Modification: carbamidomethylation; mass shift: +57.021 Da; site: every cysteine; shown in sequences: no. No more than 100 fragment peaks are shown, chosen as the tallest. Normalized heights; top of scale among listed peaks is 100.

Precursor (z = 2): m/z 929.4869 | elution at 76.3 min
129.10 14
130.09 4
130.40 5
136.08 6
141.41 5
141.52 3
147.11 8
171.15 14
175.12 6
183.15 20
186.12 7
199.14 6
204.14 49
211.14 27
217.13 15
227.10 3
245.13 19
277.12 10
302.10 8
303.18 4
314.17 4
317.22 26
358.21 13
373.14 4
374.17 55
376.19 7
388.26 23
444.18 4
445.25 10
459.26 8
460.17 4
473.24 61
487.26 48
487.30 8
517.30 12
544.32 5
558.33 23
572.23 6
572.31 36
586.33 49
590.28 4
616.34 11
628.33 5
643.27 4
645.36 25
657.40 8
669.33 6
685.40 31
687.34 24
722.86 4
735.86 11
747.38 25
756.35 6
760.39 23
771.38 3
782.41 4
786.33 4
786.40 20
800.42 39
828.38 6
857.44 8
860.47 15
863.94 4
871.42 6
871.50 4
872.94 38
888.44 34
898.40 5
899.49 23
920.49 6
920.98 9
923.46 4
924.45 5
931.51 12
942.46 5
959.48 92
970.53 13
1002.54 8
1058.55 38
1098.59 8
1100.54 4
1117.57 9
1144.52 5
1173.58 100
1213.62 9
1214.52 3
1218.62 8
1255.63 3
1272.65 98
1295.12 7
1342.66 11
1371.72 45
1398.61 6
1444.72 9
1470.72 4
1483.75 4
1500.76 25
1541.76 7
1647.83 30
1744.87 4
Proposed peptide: IPFEVIDVAQDNEALGK (0.70)
Precursor neutral mass: 1856.959 Da
Annotated peaks:
147.11 → y_1
204.14 → y_2
317.22 → y_3
388.26 → y_4
517.30 → y_5
473.24 → y_9^2+
1272.65 → y_12
1371.72 → y_13
1500.76 → y_14
1647.83 → y_15
1744.87 → y_16
872.94 → y_16^2+
211.14 → b_2
358.21 → b_3
487.26 → b_4
586.33 → b_5
1470.72 → b_13
1541.76 → b_14
129.10 → y_1-18
130.09 → y_1-17
186.12 → y_2-18
1255.63 → y_12-17
863.94 → y_16-18^2+
183.15 → a_2
459.26 → a_4
558.33 → a_5
920.49 → precursor-18^2+
920.98 → precursor-17^2+
314.17 → EAL internal
374.17 → PFE internal
376.19 → FEV internal

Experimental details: The sample was digested using trypsin. Acquired on Q Exactive with HCD.